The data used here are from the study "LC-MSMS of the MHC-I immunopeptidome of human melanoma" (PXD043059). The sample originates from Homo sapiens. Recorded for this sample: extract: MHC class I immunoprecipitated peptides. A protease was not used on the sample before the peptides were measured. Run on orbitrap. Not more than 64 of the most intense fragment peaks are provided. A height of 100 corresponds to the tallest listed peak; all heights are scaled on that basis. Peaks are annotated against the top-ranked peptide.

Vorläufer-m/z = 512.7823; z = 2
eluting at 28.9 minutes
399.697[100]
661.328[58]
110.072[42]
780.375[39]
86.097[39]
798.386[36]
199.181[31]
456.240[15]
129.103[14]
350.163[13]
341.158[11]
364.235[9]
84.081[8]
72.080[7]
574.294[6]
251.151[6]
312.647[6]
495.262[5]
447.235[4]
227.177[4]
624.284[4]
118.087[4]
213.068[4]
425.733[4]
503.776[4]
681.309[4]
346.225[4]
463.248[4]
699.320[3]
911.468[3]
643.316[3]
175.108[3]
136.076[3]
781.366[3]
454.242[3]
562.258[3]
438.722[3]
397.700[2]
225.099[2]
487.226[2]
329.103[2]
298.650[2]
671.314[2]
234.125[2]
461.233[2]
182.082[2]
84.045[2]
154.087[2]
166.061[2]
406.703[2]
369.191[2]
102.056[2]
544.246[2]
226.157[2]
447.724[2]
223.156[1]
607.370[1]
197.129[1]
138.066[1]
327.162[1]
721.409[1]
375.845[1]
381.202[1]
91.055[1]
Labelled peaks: 399.697 -> y7(2+) | 661.328 -> y6 | 110.072 -> imm H | 780.375 -> y7-H2O | 86.097 -> imm L/I | 798.386 -> y7 | 199.181 -> a2 | 456.240 -> y8(2+) | 364.235 -> b3 | 72.080 -> imm V | 574.294 -> y5 | 251.151 -> int. LH | 447.235 -> y8-H2O(2+) | 227.177 -> b2 | 118.087 -> y1 | 425.733 -> b7(2+) | 503.776 -> precursor-H2O(2+) | 346.225 -> b3-H2O | 911.468 -> y8 | 643.316 -> y6-H2O | 175.108 -> y2 | 781.366 -> y7-NH3 | 454.242 -> b8(2+) | 225.099 -> int. HS | 487.226 -> int. SRNE | 84.045 -> imm E-H2O | 102.056 -> imm E | 447.724 -> y8-NH3(2+) | 223.156 -> int. LH-CO | 607.370 -> b5 | 721.409 -> b6 | 381.202 -> int. HSR
Best hit: LLHSRNEGV
Conf.: almost certain, 99%
Formula: C43H73N15O14
Calculated monoisotopic mass: 1023.5461 Da
Matched intensity: 79%
Bonds covered: 8 of 8
Source protein: Catenin beta-1 (CTNNB1, P35222)
Taxon: Homo sapiens
Neutral mass: 1023.550 Da